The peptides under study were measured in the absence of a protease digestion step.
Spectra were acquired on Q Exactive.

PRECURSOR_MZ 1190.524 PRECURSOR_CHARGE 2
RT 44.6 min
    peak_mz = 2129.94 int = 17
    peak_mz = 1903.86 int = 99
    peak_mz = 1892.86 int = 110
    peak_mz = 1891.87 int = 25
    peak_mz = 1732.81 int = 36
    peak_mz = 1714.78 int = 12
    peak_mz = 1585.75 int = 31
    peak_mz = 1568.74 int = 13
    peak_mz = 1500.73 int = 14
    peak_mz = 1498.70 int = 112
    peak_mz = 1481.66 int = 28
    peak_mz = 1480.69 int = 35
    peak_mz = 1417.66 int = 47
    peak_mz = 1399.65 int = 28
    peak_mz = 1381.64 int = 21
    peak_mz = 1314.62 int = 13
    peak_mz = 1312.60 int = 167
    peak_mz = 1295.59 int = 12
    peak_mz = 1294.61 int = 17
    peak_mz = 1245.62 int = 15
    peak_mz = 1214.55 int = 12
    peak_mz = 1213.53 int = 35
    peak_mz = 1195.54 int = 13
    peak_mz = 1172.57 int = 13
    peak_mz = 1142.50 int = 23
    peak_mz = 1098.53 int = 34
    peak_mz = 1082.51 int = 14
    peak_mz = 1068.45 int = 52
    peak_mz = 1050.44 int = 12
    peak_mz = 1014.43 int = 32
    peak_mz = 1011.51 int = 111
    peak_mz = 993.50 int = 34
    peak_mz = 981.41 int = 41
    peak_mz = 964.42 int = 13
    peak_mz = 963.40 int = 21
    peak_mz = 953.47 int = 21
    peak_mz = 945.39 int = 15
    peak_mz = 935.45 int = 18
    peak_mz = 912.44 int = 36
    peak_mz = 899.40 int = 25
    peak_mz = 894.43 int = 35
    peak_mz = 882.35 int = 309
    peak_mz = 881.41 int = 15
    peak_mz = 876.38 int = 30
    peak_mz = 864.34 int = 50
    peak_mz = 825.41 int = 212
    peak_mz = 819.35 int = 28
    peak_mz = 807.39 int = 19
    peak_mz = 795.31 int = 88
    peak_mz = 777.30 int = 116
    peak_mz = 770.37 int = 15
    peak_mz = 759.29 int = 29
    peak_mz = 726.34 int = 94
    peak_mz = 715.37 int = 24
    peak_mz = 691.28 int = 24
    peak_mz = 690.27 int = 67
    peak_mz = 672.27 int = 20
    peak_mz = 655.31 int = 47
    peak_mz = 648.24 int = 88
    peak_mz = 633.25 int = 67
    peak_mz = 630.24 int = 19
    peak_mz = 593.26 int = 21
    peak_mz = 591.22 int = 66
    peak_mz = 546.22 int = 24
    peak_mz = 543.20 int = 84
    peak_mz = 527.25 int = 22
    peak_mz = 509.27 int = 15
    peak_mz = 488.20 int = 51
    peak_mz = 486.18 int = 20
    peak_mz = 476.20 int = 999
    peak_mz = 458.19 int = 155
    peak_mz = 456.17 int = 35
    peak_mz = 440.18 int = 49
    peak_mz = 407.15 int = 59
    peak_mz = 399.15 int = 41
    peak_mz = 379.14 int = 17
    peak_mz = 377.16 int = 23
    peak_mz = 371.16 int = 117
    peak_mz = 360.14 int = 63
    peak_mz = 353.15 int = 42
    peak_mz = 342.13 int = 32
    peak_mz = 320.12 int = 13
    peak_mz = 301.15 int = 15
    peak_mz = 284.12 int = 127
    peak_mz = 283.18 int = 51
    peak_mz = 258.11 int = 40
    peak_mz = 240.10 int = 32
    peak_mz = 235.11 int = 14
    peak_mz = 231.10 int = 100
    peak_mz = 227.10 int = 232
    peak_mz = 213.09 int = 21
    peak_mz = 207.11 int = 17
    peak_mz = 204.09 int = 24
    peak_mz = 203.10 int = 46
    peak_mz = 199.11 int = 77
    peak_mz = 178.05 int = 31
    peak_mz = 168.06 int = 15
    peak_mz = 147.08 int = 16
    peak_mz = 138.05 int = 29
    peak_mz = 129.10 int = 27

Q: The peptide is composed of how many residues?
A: It contains 23 residues.

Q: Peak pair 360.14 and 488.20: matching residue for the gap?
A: gap=128.06; residue=glutamine (Q); residue mass=128.06

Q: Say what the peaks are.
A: y4 (379.14); y5 +P (476.20); y6 +D (591.22); y7 +G (648.24); y8 +F (795.31); y9 +S (882.35); y10 +V (981.41); y11 +S (1068.45); y19 (1892.86); b2 +TE (231.10); b3 +E (360.14); b4 +Q (488.20); b7 +PGK (770.37); b8 +E (899.40); b9 +D (1014.43); b10 +Q (1142.50); b11 +A (1213.53); b12 +V (1312.60); b13 +S (1399.65); b14 +V (1498.70); b15 +S (1585.75); b16 +F (1732.81); y5-H2O (458.19); y7-H2O (630.24); y8-H2O (777.30); y9-H2O (864.34); y10-H2O (963.40); y11-H2O (1050.44); b2-H2O (213.09); b3-H2O (342.13); b8-H2O (881.41); b11-H2O (1195.54); b12-NH3 (1295.59); b13-H2O (1381.64); b14-H2O (1480.69); b16-H2O (1714.78); a2 (203.10); int(PE-CO) (199.11); int(SF-CO) (207.11); int(PE) (227.10); int(SF) (235.11); int(EQ-H2O) (240.10); int(EQ) (258.11); int(PGK) (283.18); int(PEG) (284.12); int(FGD) (320.12); int(PEGS) (371.16); int(GDPE) (399.15); int(SFGD) (407.15); int(PGKED) (527.25); int(PGKEDQ) (655.31)

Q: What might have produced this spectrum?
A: TEEQPGKEDQAVSVSFGDPEGSS
Assignment confidence: 99%
Lower-ranked matches: none in contention

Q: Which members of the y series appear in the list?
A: y4, y5, y6, y7, y8, y9, y10, y11 and y19.